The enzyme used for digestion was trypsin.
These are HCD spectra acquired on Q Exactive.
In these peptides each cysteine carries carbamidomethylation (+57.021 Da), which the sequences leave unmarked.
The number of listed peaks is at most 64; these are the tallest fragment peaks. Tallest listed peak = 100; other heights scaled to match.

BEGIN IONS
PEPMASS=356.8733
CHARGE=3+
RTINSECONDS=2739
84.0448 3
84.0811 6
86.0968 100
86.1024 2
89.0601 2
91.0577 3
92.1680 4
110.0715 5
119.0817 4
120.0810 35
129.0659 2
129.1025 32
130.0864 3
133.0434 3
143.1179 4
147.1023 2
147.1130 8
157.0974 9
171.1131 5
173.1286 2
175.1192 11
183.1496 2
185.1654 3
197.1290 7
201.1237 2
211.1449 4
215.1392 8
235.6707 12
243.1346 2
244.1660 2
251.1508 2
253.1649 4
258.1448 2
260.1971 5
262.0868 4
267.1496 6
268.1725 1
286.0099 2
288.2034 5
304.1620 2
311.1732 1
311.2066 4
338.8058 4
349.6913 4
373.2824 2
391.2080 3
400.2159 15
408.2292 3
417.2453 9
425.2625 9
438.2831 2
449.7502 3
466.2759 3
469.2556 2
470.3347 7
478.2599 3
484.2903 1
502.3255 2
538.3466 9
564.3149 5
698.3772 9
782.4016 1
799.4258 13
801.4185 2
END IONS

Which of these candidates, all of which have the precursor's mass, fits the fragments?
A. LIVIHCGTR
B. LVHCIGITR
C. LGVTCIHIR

Answer: C
Matched b and y fragment ions: 2 for A, 2 for B and 12 for C.

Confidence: 0.99
Peak labels:
| m/z | ion |
|---|---|
| 86.0968 | imm(L/I) |
| 129.1025 | internal-GV-CO |
| 400.2159 | y6++ |
| 799.4258 | y6 |
| 175.1192 | y1 |
| 425.2625 | y3 |
| 157.0974 | internal-GV |
| 538.3466 | y4 |
| 698.3772 | y5 |
| 110.0715 | imm(H) |
| 288.2034 | y2 |
| 171.1131 | b2 |
| 143.1179 | a2 |
| 349.6913 | y5++ |
| 262.0868 | internal-TC |
| 391.2080 | b7++ |
| 133.0434 | imm(C(cam)) |
| 478.2599 | y8++ |
| 449.7502 | y7++ |
| 173.1286 | internal-VT-CO |
| 258.1448 | internal-GVT |
| 201.1237 | internal-VT |
| 469.2556 | y8-H2O++ |
| 251.1508 | internal-IH |
| 782.4016 | y6-NH3 |